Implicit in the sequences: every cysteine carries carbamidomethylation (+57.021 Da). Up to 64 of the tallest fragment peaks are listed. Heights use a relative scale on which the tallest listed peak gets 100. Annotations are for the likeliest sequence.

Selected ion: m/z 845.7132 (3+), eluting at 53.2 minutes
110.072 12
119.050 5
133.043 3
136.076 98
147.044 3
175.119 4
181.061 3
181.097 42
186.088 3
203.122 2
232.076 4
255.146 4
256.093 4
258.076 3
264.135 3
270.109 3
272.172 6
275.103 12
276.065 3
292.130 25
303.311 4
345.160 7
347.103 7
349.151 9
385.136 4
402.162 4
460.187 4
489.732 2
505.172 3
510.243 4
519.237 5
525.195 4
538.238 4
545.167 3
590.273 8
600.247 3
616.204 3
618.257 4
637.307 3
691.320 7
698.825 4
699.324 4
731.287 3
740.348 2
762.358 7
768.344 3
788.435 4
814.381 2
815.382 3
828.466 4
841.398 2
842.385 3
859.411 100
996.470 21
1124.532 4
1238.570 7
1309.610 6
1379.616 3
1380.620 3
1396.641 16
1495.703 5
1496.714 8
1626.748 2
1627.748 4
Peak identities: 175.119 y1 +R; 272.172 y2 +P; 519.237 y4 +CS; 590.273 y5 +A; 691.320 y6 +T; 762.358 y7 +A; 859.411 y8 +P; 996.470 y9 +H; 1124.532 y10 +Q; 1238.570 y11 +N; 1309.610 y12 +A; 1396.641 y13 +S; 698.825 y13++; 1495.703 y14 +V; 1626.748 y15 +M; 292.130 b2 +YQ; 349.151 b3 +G; 255.146 y2-NH3; 841.398 y8-H2O; 842.385 y8-NH3; 489.732 y9-H2O++; 1379.616 y13-NH3; 275.103 b2-NH3; 264.135 a2; 186.088 QG internal; 232.076 CA internal; 276.065 DC internal; 345.160 CAL internal; 347.103 DCA internal; 402.162 QGTD internal; 460.187 DCAL internal; 110.072 imm. H; 133.043 imm. C(cam); 136.076 imm. Y; 699.324 y13++ isotope; 1380.620 y13-NH3 isotope; 1496.714 y14 isotope; 1627.748 y15 isotope
Proposed peptide: YQGTDCALMVSANQHPATACSPR
Conf.: 99%
Lower-ranked matches: none in contention
PTMs: only the fixed ones
Calculated mass: 2534.1101 Da
Mass error: +3.0 ppm
Bonds covered: 16 of 22
Source protein: 5-oxoprolinase (Oplah, Q3TYS9)
Position in protein: 582-604
Taxon: Mus musculus
Stretches of unproven order: Y1-Q2, T4-L8, C20-S21

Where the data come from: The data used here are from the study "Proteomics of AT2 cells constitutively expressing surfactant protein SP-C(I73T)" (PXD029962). The sample under study is from Mus musculus. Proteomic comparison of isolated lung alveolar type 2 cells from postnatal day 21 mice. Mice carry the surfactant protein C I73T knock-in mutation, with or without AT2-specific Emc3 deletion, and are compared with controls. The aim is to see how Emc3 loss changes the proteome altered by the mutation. Conditions of this sample: strain: C57BL/6J; material: isolated lung alveolar type 2 cells; genotype: wild type (WT/CreERT). The enzyme used for digestion was trypsin. Acquired on Q Exactive HF with HCD.